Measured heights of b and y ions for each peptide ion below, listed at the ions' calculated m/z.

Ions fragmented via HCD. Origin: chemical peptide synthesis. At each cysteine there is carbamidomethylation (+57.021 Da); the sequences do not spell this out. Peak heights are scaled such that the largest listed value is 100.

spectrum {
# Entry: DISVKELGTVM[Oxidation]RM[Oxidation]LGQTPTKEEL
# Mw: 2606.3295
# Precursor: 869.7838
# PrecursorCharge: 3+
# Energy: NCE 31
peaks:
(132.10,37) (y(1)),
(229.12,83) (b(2)),
(316.15,100) (b(3)),
(518.28,32) (y(4)),
(672.36,55) (b(6)),
(673.36,17) (b(12)^2),
(716.38,66) (y(6)),
(783.39,44) (y(13)^2),
(785.44,42) (b(7)),
(817.43,38) (y(7)),
(842.46,43) (b(8)),
(911.96,25) (y(16)^2),
(946.48,40) (b(17)^2),
(968.50,54) (y(17)^2),
(1033.02,61) (y(18)^2),
(1045.53,27) (b(19)^2),
(1097.07,29) (y(19)^2)
}

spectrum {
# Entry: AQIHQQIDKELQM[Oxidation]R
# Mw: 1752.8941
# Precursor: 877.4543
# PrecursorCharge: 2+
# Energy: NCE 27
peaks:
(175.12,8) (y(1)),
(200.10,29) (b(2)),
(313.19,9) (b(3)),
(450.25,45) (b(4)),
(563.30,26) (y(4)),
(578.30,48) (b(5)),
(652.84,18) (y(10)^2),
(692.34,22) (y(5)),
(706.36,35) (b(6)),
(721.36,100) (y(11)^2),
(777.91,59) (y(12)^2),
(819.45,18) (b(7)),
(820.43,68) (y(6)),
(934.47,63) (b(8)),
(935.46,50) (y(7)),
(1048.55,25) (y(8)),
(1062.57,12) (b(9)),
(1176.60,37) (y(9)),
(1191.61,9) (b(10)),
(1304.66,46) (y(10)),
(1304.70,46) (b(11)),
(1432.75,8) (b(12)),
(1441.72,19) (y(11)),
(1579.79,9) (b(13))
}

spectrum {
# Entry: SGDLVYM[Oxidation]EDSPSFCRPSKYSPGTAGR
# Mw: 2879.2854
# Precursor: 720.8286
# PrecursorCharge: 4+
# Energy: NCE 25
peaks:
(145.06,3) (b(2)),
(175.12,1) (y(1)),
(260.09,41) (b(3)),
(279.65,5) (y(6)^2),
(303.18,1) (y(3)),
(323.17,1) (y(7)^2),
(373.17,40) (b(4)),
(404.23,1) (y(4)),
(426.23,4) (y(12)^3),
(461.25,1) (y(5)),
(472.24,28) (b(5)),
(557.61,1) (y(15)^3),
(558.30,6) (y(6)),
(560.79,1) (y(11)^2),
(589.96,10) (y(16)^3),
(618.97,9) (y(17)^3),
(635.30,4) (b(6)),
(638.84,2) (y(12)^2),
(645.33,3) (y(7)),
(657.31,8) (y(18)^3),
(700.33,15) (y(19)^3),
(718.86,2) (y(13)^2),
(749.34,32) (y(20)^3),
(792.39,2) (y(14)^2),
(803.69,100) (y(21)^3),
(807.36,1) (b(21)^3),
(808.39,2) (y(8)),
(835.91,2) (y(15)^2),
(836.71,24) (y(22)^3),
(874.41,2) (y(23)^3),
(884.43,10) (y(16)^2),
(911.38,1) (b(8)),
(912.75,1) (y(24)^3),
(927.95,7) (y(17)^2),
(985.46,5) (y(18)^2),
(1049.98,9) (y(19)^2),
(1120.57,1) (y(11)),
(1123.50,1) (y(20)^2)
}

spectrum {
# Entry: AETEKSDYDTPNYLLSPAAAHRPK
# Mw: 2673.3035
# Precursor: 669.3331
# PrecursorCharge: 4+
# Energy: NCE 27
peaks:
(147.11,3) (y(1)),
(201.09,26) (b(2)),
(244.17,6) (y(2)),
(269.17,1) (y(4)^2),
(302.13,4) (b(3)),
(304.68,3) (y(5)^2),
(340.20,3) (y(6)^2),
(375.72,1) (y(7)^2),
(400.27,4) (y(3)),
(424.25,33) (y(8)^2),
(431.18,2) (b(4)),
(441.92,1) (y(12)^3),
(467.76,26) (y(9)^2),
(512.29,100) (y(14)^3),
(520.21,3) (b(9)^2),
(524.31,47) (y(10)^2),
(537.33,9) (y(4)),
(545.97,13) (y(15)^3),
(559.27,2) (b(5)),
(570.74,14) (b(10)^2),
(580.85,42) (y(11)^2),
(584.31,2) (y(16)^3),
(608.36,9) (y(5)),
(619.26,1) (b(11)^2),
(646.30,1) (b(6)),
(662.38,41) (y(12)^2),
(676.29,2) (b(12)^2),
(679.40,9) (y(6)),
(719.40,36) (y(13)^2),
(748.72,2) (y(20)^3),
(750.44,4) (y(7)),
(757.82,5) (b(13)^2),
(759.02,1) (b(21)^3),
(761.33,9) (b(7)),
(767.93,88) (y(14)^2),
(791.73,2) (y(21)^3),
(818.45,8) (y(15)^2),
(825.42,14) (y(22)^3),
(847.49,25) (y(8)),
(870.90,1) (b(15)^2),
(875.97,3) (y(16)^2),
(924.39,7) (b(8)),
(934.52,19) (y(9)),
(1039.42,22) (b(9)),
(1047.61,8) (y(10)),
(1058.53,2) (y(19)^2),
(1140.47,24) (b(10)),
(1160.69,2) (y(11)),
(1351.56,2) (b(12))
}

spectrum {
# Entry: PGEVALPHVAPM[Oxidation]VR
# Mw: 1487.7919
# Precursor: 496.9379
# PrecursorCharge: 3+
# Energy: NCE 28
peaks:
(155.08,34) (b(2)),
(175.12,5) (y(1)),
(259.64,4) (y(4)^2),
(284.12,41) (b(3)),
(383.19,19) (b(4)),
(401.22,87) (b(8)^2),
(413.22,17) (y(7)^2),
(450.75,32) (b(9)^2),
(461.75,100) (y(8)^2),
(486.27,22) (b(10)^2),
(518.28,44) (y(4)),
(553.81,34) (y(10)^2),
(567.31,28) (b(6)),
(589.31,64) (y(5)),
(603.34,33) (y(11)^2),
(608.31,3) (b(12)^2),
(664.37,31) (b(7)),
(667.87,29) (y(12)^2),
(688.38,49) (y(6)),
(696.38,97) (y(13)^2),
(801.43,5) (b(8)),
(825.44,11) (y(7)),
(922.49,30) (y(8)),
(1035.58,1) (y(9)),
(1106.61,1) (y(10))
}

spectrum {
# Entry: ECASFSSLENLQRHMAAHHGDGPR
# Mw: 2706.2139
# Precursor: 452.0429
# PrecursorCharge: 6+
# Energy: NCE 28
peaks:
(175.12,7) (y(1)),
(290.08,10) (b(2)),
(319.65,55) (y(6)^2),
(329.19,37) (y(3)),
(361.12,9) (b(3)),
(388.18,17) (y(7)^2),
(423.70,7) (y(8)^2),
(444.22,6) (y(4)),
(448.15,18) (b(4)),
(459.22,9) (y(9)^2),
(490.57,15) (y(13)^3),
(501.24,48) (y(5)),
(524.74,19) (y(10)^2),
(528.26,14) (y(14)^3),
(566.28,50) (y(15)^3),
(609.29,100) (y(16)^3),
(638.30,17) (y(6)),
(646.99,30) (y(17)^3),
(676.00,12) (y(18)^3),
(735.35,4) (y(13)^2)
}

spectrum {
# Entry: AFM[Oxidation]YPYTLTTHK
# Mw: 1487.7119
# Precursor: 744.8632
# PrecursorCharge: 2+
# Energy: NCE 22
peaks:
(147.11,1) (y(1)),
(219.11,8) (b(2)),
(284.17,3) (y(2)),
(366.15,50) (b(3)),
(385.22,4) (y(3)),
(480.76,3) (y(8)^2),
(486.27,6) (y(4)),
(529.21,16) (b(4)),
(562.29,3) (y(9)^2),
(599.35,4) (y(5)),
(626.26,1) (b(5)),
(635.81,47) (y(10)^2),
(700.40,4) (y(6)),
(709.34,11) (y(11)^2),
(789.33,1) (b(6)),
(863.46,5) (y(7)),
(890.38,1) (b(7)),
(960.51,100) (y(8)),
(1003.46,2) (b(8)),
(1123.58,50) (y(9)),
(1270.61,8) (y(10)),
(1342.61,1) (b(11))
}

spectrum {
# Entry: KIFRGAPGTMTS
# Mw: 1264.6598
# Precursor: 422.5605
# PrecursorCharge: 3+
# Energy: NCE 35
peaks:
(104.05,71) (imm. M),
(106.05,100) (y(1)),
(207.10,58) (y(2)),
(242.19,2) (b(2)),
(337.21,6) (b(6)^2),
(338.14,1) (y(3)),
(385.74,5) (b(7)^2),
(414.25,17) (b(8)^2),
(464.77,60) (b(9)^2),
(530.29,9) (b(10)^2),
(580.82,1) (b(11)^2),
(602.38,1) (b(5)),
(673.41,11) (b(6)),
(770.47,1) (b(7)),
(827.49,9) (b(8)),
(928.54,18) (b(9)),
(1059.58,3) (b(10))
}

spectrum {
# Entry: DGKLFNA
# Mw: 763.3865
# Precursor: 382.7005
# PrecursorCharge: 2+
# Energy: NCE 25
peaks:
(173.06,13) (b(2)),
(204.10,32) (y(2)),
(281.16,3) (b(5)^2),
(301.15,29) (b(3)),
(338.18,6) (b(6)^2),
(414.23,60) (b(4)),
(464.25,1) (y(4)),
(561.30,100) (b(5)),
(592.35,12) (y(5)),
(649.37,8) (y(6)),
(675.35,22) (b(6))
}